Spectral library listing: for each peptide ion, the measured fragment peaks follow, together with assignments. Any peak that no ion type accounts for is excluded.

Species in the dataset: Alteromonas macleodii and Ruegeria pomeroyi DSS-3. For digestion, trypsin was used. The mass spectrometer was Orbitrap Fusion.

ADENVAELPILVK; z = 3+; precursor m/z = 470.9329
159.076,9 "a2"
187.071,22 "b2"
246.181,24 "y2"
285.204,45 "y5²⁺"
300.155,10 "internal VAE"
316.113,12 "b3"
324.228,70 "internal LPI"
325.151,8 "internal ENV-H2O"
343.161,8 "internal ENV"
359.119,18 "internal DEN"
359.265,47 "y3"
423.296,23 "internal PILV"
430.153,30 "b4"
453.269,8 "internal ELPI"
512.198,15 "b5-NH3"
529.225,39 "b5"
569.402,100 "y5"
600.265,9 "b6"
682.487,20 "y6"
712.279,9 "b7-NH3"
729.305,11 "b7"
811.533,24 "y7"
Chance of being right: 99%

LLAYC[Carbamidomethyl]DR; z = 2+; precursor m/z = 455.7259
157.133,4 "internal LA-CO"
158.092,7 "y1-NH3"
175.119,33 "y1"
185.128,2 "internal LA"
199.180,60 "a2"
227.175,21 "b2"
273.121,2 "y2-NH3"
276.065,3 "internal C[Carbamidomethyl]D"
290.144,4 "y2"
298.212,2 "b3"
324.101,2 "internal YC[Carbamidomethyl]"
395.139,3 "internal AYC[Carbamidomethyl]"
433.150,9 "y3-NH3"
450.176,12 "y3"
596.212,3 "y4-NH3"
613.239,26 "y4"
667.247,3 "y5-NH3"
684.276,100 "y5"
797.360,20 "y6"
Chance of being right: 99%

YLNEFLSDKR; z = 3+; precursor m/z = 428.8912
158.092,15 "y1-NH3"
175.119,76 "y1"
249.160,53 "a2"
303.214,100 "y2"
357.176,6 "internal LNE"
383.215,15 "y6²⁺"
391.159,16 "internal NEF"
438.732,10 "y7-H2O²⁺"
504.759,7 "y8²⁺"
505.271,40 "y4"
618.356,39 "y5"
765.424,41 "y6"
894.468,14 "y7"
Chance of being right: 99%